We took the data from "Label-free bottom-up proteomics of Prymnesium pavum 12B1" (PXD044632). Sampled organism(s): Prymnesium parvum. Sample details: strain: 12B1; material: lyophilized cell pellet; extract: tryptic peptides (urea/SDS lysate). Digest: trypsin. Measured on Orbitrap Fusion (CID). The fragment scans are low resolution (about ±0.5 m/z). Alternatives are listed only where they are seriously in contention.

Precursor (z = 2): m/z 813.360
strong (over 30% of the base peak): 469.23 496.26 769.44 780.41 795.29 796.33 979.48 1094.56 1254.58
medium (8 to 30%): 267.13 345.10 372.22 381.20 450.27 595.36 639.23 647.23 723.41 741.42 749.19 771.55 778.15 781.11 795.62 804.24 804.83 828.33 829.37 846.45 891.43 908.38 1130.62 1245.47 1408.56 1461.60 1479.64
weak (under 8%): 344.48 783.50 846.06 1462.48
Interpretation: GSNLC(cam)DAQGQVDYAK
Probability: 99%
Chemical formula: C66H104N20O26S; Share of listed intensity explained: 64%; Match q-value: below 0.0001; Source protein: Serine/threonine-protein phosphatase (AB1Y20_007854, A0AB34IUW8); Position in protein: 981-995; Protein's organism: Prymnesium parvum; Precursor neutral mass: 1624.705 Da; Stretches of unproven order: G1-S2, N3-L4
Annotated peaks: 372.22: b4 | 381.20: y3 | 496.26: y4 | 595.36: y5 | 647.23: b6 | 723.41: y6 | 741.42: y13^2 | 780.41: y7 | 804.24: precursor-H2O^2 | 828.33: b8-H2O | 829.37: b8-NH3 | 846.45: b8 | 891.43: y8-NH3 | 908.38: y8 | 979.48: y9 | 1094.56: y10 | 1130.62: b11 | 1245.47: b12 | 1254.58: y11 | 1408.56: b13 | 1461.60: b14-H2O | 1462.48: b14-H2O M+1 | 1479.64: b14